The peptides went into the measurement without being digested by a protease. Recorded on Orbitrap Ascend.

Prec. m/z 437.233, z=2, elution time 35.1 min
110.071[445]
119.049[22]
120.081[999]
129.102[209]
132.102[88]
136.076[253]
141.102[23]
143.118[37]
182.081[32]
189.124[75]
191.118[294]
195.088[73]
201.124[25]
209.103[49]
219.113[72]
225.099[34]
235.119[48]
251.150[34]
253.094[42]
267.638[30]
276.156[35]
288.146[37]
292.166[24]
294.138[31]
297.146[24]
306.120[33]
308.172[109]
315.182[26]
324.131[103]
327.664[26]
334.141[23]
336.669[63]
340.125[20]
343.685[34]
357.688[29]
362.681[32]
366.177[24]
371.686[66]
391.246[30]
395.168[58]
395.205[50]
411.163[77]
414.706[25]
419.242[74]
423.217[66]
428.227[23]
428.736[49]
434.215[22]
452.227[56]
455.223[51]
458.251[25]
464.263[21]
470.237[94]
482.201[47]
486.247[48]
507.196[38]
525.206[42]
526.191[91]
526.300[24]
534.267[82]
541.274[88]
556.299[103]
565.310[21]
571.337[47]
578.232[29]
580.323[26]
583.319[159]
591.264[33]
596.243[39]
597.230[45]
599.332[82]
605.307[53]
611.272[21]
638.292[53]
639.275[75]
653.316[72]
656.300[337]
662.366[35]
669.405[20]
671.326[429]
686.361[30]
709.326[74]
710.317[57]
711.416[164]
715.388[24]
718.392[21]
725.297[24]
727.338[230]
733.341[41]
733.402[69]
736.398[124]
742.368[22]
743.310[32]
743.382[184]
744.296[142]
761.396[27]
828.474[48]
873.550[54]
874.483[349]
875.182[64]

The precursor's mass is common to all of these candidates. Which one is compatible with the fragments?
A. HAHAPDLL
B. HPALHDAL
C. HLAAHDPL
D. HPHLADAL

Pick B, HPALHDAL.

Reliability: 99%
Peak annotations:
Imm-H	110.071
y1	132.102
y4-H2O^2	219.113
b2	235.119
b3-H2O	288.146
internal HDA	324.131
b7-H2O^2	362.681
internal LHD	366.177
b7^2	371.686
a4	391.246
b4	419.242
precursor-H2O^2	428.227
y4	455.223
internal PALHD	534.267
b5	556.299
internal PALHDA	605.307
b6-H2O	653.316
b6	671.326
y7-H2O	718.392
y7	736.398
b7	742.368
Likely also present: YKGHLSGL, 2+, precursor 437.74. Ions: y2 189.124, y3 276.156, b2 292.166, b4 486.247, y5 526.300, y6 583.319, b5 599.332, b6 686.361, y7 711.416, b7 743.382